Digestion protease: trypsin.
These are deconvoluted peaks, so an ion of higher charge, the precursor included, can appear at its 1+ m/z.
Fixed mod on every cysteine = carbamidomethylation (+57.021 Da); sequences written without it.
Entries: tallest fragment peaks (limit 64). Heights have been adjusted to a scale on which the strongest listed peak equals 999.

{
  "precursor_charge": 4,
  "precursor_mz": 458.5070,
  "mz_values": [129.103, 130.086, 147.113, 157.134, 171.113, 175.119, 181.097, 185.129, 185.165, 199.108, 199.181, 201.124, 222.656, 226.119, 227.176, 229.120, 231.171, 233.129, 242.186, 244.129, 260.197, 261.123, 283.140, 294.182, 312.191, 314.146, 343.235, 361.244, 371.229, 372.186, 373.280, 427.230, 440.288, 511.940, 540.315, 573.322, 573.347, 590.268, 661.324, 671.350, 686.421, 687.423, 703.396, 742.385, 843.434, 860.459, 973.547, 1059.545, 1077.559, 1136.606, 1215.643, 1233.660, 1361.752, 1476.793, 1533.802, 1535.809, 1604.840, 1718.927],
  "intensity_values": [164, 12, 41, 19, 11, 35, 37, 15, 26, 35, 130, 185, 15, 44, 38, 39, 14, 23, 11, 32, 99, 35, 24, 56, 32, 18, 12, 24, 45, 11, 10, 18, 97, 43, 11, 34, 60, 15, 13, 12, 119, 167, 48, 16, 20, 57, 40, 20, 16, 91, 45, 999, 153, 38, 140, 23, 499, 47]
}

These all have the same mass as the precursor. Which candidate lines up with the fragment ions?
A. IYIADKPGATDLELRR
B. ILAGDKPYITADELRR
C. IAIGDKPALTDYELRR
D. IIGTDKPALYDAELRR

B; ILAGDKPYITADELRR. Matches among the b and y ions: 6 for A, 13 for B, 11 for C and 6 for D.

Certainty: confident, 99%
Annotated peaks:
- int(LA-CO), 157.134
- y1, 175.119
- int(LA), 185.129
- a2, 199.181
- y3^2, 222.656
- b2, 227.176
- int(PY-CO), 233.129
- int(DK), 244.129
- int(PY), 261.123
- int(AGDK), 372.186
- y13^3, 511.940
- y4, 573.347
- int(PYITAD), 661.324
- y5-NH3, 671.350
- y6-NH3, 742.385
- y7-NH3, 843.434
- y7, 860.459
- y8, 973.547
- y9, 1136.606
- y10-H2O, 1215.643
- y10, 1233.660
- y11, 1361.752
- y12, 1476.793
- y13, 1533.802
- y14, 1604.840